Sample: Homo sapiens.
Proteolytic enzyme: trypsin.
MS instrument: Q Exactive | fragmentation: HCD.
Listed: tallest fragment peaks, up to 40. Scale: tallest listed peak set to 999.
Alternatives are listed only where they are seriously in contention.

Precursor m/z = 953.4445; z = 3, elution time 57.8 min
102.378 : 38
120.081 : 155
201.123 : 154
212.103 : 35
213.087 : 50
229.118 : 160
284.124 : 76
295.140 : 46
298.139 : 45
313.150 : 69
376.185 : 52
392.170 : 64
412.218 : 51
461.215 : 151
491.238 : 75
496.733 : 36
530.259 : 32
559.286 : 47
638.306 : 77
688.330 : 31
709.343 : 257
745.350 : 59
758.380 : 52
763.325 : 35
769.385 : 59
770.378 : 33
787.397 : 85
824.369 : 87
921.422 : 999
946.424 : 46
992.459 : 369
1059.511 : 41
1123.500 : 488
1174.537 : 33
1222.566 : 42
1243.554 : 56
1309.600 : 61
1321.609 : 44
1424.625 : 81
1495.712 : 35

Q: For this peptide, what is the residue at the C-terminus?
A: Residue: arginine (R).

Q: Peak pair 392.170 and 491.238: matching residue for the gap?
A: The spacing of 99.068 matches valine (V), whose residue mass is 99.068.

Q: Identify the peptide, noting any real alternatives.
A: DIFPNTVFADSNIDSVMAPDAFVC[+57.0215]GR (99%)

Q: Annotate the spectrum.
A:
392.17: y3
491.24: y4
638.31: y5
709.34: y6
824.37: y7
921.42: y8
461.22: y8^2
992.46: y9
496.73: y9^2
1123.50: y10
1222.57: y11
1309.60: y12
1424.63: y13
229.12: b2
376.19: b3
688.33: b6
787.40: b7
1321.61: b12
769.39: b7-18
201.12: a2
212.10: PN internal
213.09: PD internal
284.12: APD internal
295.14: PNT-18 internal
313.15: PNT internal
412.22: PNTV internal
530.26: PDAFV internal
559.29: PNTVF internal
120.08: immonium F

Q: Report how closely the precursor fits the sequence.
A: The theoretical m/z is 953.4423, which gives an error of +2.3 ppm.

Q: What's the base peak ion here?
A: Identity of m/z 921.422: y8 - the last 8 residues (PDAFVCGR), charge 1+.

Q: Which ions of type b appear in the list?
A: b2, b3, b6, b7 and b12.

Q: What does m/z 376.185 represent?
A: The m/z 376.185 peak is b3, meaning the first 3 residues (DIF), charge 1+.